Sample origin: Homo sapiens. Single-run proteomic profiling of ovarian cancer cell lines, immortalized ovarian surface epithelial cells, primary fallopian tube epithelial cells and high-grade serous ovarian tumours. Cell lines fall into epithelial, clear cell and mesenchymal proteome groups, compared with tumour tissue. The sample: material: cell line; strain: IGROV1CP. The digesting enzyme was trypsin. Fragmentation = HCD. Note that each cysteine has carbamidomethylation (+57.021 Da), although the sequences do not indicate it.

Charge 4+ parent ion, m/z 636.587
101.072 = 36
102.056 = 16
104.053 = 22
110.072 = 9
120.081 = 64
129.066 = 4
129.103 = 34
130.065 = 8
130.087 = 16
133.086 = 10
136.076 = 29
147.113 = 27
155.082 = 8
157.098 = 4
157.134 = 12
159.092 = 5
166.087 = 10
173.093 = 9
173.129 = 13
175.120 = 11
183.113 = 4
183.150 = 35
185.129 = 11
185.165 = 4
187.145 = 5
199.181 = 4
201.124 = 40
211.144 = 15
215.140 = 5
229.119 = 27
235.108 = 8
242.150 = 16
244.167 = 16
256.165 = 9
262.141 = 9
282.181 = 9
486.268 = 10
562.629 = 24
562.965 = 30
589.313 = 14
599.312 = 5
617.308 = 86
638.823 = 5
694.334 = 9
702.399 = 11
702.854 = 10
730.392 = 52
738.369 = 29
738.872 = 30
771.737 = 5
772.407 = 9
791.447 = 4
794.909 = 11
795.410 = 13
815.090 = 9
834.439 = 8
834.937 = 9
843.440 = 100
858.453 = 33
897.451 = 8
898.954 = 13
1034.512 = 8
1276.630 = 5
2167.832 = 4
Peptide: RLESMLQPLAQELEATRDSLDK - confident, 99%
Elemental formula: C107H183N31O38S
Calculated monoisotopic mass: 2542.3061 Da
Intensity explained: 77%
Backbone bonds with an ion: 12 of 21
From protein: FYVE and coiled-coil domain-containing protein 1 (FYCO1, Q9BQS8)
Order not fixed by the main ion series: R1-S4, E12-L13, E14-A15, T16-L20
Explained peaks:
| m/z | ion |
|---|---|
| 101.072 | imm. Q |
| 102.056 | imm. E |
| 104.053 | imm. M |
| 129.103 | y1-H2O |
| 130.087 | y1-NH3 |
| 147.113 | y1 |
| 155.082 | internal-AT-H2O |
| 157.134 | internal-LA-CO |
| 173.093 | internal-AT |
| 173.129 | internal-SL-CO |
| 183.113 | internal-SL-H2O |
| 183.150 | internal-PL-CO |
| 185.129 | internal-LA |
| 201.124 | internal-SL |
| 211.144 | internal-PL |
| 229.119 | internal-LD |
| 242.150 | internal-LQ |
| 262.141 | y2 |
| 282.181 | internal-PLA |
| 486.268 | b4 |
| 562.629 | y15+++ |
| 562.965 | y15+++ M+1 |
| 589.313 | a5 |
| 617.308 | b5 |
| 638.823 | y11++ |
| 694.334 | y12-NH3++ |
| 702.399 | a6 |
| 702.854 | y12++ |
| 730.392 | b6 |
| 738.369 | y13++ |
| 738.872 | y13++ M+1 |
| 794.909 | y14++ |
| 795.410 | y14++ M+1 |
| 834.439 | y7 |
| 843.440 | y15++ |
| 858.453 | b7 |
| 898.954 | y16-NH3++ |
| 1034.512 | y9 |
| 1276.630 | y11 |